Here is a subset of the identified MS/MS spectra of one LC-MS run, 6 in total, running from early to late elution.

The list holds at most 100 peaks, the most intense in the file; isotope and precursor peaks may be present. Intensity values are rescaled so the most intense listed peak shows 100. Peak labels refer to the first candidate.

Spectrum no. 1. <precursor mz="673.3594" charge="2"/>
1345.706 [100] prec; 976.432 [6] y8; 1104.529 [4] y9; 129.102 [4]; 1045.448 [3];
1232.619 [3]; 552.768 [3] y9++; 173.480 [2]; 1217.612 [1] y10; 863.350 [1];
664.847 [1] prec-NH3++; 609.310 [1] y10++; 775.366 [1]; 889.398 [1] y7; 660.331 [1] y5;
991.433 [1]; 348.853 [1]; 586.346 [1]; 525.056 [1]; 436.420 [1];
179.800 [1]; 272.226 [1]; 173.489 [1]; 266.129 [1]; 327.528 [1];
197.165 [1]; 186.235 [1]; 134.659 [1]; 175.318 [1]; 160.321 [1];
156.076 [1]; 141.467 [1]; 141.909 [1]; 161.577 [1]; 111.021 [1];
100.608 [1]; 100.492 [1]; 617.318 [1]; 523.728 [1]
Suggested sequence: KLKSNDNEERL
Confidence in the match: firm, 99%
Could also be: none found
Matched intensity: 83%

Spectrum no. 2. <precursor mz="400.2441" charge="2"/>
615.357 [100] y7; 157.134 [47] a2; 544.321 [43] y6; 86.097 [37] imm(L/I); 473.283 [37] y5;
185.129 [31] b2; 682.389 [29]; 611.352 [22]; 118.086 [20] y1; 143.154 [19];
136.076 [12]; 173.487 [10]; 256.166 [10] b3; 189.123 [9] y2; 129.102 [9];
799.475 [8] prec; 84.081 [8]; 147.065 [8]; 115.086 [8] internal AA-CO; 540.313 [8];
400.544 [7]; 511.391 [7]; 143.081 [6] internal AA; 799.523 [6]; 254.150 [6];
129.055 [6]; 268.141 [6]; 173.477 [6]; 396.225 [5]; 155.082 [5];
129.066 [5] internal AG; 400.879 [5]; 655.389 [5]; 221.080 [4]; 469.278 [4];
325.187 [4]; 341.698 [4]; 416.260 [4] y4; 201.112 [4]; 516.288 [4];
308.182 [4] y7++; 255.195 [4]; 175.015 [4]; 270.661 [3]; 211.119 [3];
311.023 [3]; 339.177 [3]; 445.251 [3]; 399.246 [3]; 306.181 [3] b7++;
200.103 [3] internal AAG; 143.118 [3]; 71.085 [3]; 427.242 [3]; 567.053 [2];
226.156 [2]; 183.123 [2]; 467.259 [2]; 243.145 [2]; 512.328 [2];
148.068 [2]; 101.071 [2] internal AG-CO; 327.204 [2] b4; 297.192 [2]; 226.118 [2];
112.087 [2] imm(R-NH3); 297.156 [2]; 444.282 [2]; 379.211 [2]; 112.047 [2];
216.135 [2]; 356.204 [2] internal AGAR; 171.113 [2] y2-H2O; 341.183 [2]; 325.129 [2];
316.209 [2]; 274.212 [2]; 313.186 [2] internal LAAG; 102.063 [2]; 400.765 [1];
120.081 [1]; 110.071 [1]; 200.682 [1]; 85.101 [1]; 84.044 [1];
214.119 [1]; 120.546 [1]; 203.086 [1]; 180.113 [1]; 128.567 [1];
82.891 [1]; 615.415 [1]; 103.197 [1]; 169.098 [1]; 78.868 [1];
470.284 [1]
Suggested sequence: ALAAGARAV
Confidence in the match: good, 95%
Could also be: none found
Matched intensity: 56%

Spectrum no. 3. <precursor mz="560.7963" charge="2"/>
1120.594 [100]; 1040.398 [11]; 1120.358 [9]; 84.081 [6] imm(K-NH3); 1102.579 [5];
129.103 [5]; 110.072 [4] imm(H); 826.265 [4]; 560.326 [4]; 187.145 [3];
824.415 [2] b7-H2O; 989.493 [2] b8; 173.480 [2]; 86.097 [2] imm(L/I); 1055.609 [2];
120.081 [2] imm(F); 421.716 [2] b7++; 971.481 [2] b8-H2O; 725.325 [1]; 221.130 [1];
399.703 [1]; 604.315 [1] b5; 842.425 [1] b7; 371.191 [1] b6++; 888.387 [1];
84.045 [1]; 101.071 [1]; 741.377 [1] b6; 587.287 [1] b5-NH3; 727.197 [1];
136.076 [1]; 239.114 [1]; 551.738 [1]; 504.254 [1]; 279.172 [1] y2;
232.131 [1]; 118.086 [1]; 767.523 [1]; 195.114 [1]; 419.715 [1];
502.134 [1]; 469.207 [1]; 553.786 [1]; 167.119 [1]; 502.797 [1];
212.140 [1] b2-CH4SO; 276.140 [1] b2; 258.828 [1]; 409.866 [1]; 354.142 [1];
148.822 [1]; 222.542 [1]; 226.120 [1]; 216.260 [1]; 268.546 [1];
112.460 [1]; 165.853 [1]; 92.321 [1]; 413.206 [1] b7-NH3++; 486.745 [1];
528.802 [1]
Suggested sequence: KM[Oxidation]LTNHTFI
Confidence in the match: good, 90%
Could also be: none found
Matched intensity: 15%

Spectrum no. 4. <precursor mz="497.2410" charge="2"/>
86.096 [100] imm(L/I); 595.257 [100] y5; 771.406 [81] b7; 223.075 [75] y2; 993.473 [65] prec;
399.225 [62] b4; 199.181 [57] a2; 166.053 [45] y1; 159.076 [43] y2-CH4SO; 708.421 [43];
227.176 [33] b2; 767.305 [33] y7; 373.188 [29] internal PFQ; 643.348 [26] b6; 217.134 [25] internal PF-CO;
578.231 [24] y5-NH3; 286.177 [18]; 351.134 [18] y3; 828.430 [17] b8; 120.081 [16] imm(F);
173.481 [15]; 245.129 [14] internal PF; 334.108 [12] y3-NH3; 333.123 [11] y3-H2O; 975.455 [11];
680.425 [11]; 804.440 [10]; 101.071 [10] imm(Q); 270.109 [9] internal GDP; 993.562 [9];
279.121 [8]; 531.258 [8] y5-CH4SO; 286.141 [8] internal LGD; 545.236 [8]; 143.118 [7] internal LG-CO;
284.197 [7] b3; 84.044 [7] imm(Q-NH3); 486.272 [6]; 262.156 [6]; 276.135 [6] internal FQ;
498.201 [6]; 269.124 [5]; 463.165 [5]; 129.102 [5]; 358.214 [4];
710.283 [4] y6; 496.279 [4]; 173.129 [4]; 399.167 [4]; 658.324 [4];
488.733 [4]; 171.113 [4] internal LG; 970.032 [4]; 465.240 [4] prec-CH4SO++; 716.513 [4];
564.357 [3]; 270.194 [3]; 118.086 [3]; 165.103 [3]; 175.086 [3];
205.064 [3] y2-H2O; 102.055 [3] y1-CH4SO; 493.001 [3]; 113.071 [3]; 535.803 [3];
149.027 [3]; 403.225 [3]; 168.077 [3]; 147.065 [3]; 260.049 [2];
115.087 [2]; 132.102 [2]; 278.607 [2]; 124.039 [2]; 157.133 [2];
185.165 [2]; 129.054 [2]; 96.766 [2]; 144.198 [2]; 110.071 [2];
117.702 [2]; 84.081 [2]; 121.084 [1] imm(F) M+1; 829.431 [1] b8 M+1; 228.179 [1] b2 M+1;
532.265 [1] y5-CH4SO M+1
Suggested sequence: LLGDPFQGM[Oxidation]
Confidence in the match: firm, 99%
Could also be: none found
Matched intensity: 79%

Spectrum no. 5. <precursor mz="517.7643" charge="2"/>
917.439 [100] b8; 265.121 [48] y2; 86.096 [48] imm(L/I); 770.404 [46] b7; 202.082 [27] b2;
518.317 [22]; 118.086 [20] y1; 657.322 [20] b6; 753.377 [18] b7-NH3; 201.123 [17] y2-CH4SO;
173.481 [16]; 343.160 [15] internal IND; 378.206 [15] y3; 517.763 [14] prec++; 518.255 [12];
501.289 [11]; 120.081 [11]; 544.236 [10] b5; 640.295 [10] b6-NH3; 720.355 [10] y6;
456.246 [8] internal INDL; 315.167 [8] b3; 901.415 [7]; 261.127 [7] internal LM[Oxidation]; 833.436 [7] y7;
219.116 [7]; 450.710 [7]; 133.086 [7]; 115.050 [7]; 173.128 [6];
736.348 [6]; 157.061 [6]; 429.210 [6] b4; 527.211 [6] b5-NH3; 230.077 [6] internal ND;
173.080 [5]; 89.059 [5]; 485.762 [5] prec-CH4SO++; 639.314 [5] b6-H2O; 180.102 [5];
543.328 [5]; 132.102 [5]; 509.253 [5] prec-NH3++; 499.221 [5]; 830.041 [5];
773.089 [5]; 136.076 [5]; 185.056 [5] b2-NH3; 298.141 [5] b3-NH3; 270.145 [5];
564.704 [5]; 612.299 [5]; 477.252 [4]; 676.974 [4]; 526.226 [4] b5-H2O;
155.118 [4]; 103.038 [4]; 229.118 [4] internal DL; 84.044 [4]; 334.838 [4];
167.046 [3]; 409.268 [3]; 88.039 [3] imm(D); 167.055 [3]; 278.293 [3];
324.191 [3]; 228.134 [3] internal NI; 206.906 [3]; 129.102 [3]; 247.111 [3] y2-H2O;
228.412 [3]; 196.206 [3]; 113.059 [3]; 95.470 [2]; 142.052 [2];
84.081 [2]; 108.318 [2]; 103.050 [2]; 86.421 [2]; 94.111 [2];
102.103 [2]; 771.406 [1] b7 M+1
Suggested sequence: SNINDLLM[Oxidation]V
Confidence in the match: firm, 99%
Could also be: none found
Matched intensity: 67%

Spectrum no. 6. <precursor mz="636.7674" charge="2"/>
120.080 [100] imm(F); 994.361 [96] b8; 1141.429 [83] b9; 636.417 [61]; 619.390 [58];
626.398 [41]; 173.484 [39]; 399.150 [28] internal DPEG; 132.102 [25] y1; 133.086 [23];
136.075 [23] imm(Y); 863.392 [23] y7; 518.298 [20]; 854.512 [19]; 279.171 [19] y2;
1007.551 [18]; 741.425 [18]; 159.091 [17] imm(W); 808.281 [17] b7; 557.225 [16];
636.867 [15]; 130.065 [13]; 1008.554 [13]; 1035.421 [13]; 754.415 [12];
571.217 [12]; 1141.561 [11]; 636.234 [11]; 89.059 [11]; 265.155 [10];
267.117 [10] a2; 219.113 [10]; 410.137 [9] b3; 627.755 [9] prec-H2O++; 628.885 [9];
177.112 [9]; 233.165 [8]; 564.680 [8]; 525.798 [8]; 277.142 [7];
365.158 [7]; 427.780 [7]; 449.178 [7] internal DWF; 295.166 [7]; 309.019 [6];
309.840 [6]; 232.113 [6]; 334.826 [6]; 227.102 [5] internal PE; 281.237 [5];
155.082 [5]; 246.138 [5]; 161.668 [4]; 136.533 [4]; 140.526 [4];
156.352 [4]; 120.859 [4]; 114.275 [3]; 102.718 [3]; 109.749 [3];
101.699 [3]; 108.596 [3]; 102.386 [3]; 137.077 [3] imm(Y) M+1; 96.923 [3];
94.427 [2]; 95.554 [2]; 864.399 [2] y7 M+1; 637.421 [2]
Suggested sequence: YMDPEGDWFL
Confidence in the match: good, 90%
Could also be: none found
Matched intensity: 44%

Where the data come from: Origin (species): Homo sapiens. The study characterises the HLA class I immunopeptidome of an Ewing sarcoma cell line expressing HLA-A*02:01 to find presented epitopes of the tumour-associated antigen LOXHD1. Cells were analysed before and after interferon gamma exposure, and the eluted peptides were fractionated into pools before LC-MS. Conditions of this sample: run type: fraction series; strain: SK-N-MC expressing HLA-A*02:01; material: cells; health: Ewing sarcoma; treatment: untreated; extract: HLA class I peptides (bb7.2 immunoprecipitation); fraction: 1. Peptides analyzed as is, no protease digest. The instrument was Orbitrap Fusion.